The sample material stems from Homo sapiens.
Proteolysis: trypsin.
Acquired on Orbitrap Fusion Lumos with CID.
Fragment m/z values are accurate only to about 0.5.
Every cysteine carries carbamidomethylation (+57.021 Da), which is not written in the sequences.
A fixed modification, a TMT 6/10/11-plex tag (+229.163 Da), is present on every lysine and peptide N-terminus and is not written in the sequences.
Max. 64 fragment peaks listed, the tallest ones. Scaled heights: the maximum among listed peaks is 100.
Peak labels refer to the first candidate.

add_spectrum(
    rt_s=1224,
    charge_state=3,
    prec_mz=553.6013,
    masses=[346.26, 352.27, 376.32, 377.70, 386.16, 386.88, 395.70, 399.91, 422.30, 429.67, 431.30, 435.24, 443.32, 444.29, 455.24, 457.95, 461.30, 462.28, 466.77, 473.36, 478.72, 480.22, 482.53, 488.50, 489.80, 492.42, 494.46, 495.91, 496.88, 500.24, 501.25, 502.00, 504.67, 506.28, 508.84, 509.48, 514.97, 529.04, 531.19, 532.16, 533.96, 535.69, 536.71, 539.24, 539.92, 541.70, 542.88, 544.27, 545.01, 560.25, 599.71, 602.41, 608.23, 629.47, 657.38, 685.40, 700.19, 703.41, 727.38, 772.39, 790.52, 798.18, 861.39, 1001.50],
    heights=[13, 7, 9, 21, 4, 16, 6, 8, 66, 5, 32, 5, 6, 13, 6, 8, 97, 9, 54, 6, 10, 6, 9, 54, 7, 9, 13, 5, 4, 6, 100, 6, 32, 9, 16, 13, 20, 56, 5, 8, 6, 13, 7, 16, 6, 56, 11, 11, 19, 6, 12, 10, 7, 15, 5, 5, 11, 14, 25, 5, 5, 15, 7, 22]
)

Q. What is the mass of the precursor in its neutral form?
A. First m/z − 1.00728, then × 3: 1657.782 Da.

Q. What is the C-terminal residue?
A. Arginine (R).

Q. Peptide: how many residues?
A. Number of residues: 14.

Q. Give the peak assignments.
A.
b(9)-H3PO4^2+: 501.25
y(4): 461.30
b(7)-H2O^2+: 422.30
y(10)^2+: 529.04
b(8)^2+: 466.77
b(7)^2+: 431.30
y(6): 727.38
y(12)^2+: 629.47
b(5): 703.41
y(3): 346.26
y(4)-NH3: 444.29
y(9)^2+: 478.72
b(4): 602.41
y(4) M+1: 462.28
y(7)^2+: 399.91
y(4)-H2O: 443.32
y(10)-H3PO4^2+: 480.22
y(5): 560.25
b(11)^2+: 657.38
y(8)^2+: 435.24
b(6): 790.52
y(8)-H3PO4^2+: 386.16

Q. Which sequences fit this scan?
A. TASLTSAAS[Phospho]VDGNR - very high